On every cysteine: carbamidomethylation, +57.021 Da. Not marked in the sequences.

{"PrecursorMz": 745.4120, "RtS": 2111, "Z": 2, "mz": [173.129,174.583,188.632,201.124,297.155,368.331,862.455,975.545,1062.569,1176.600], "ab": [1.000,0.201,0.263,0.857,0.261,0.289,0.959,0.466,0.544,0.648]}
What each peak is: 862.46 -> y8, 975.55 -> y9 +I, 1062.57 -> y10 +S, 1176.60 -> y11 +N, 201.12 -> b2 +SI, 173.13 -> a2
Potential peptides:
#1 SIINSIGTIESLDK: 90%
Chemical formula: C64H112N16O24 | Calculated mass: 1488.8035 Da | Error: +4.0 ppm | Matched intensity: 82% | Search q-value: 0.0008

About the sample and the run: Sample conditions: organism: Plasmodium falciparum; strain: NF54; extract: streptavidin pull-down of biotinylated proteins; method: nanoLC-MS/MS Orbitrap Exploris 480 DDA positive mode. The peptides result from digestion with trypsin. The fragments were produced by HCD.